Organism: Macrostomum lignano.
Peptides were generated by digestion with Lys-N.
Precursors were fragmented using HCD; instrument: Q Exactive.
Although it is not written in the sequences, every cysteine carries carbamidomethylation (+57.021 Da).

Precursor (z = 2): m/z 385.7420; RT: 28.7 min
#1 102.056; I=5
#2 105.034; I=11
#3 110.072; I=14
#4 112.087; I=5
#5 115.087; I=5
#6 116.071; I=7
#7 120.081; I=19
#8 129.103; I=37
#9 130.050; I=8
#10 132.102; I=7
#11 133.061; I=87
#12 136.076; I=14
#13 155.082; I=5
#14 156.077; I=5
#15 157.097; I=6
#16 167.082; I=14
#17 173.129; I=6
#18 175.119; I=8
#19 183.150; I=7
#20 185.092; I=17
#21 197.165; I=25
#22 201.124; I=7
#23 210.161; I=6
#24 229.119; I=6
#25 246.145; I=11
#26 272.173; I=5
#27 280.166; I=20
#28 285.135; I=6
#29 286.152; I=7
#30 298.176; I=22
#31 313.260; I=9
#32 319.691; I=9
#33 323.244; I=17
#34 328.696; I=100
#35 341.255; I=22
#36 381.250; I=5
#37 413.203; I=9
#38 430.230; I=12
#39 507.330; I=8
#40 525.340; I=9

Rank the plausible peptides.
KVIPSLN (95%)

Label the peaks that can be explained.
  133.061 y(1)
  246.145 y(2)
  430.230 y(4)
  341.255 b(3)
  525.340 b(5)
  229.119 y(2)-NH3
  413.203 y(4)-NH3
  210.161 b(2)-H2O
  323.244 b(3)-H2O
  507.330 b(5)-H2O
  313.260 a(3)
  280.166 int(IPS-H2O)
  298.176 int(IPS)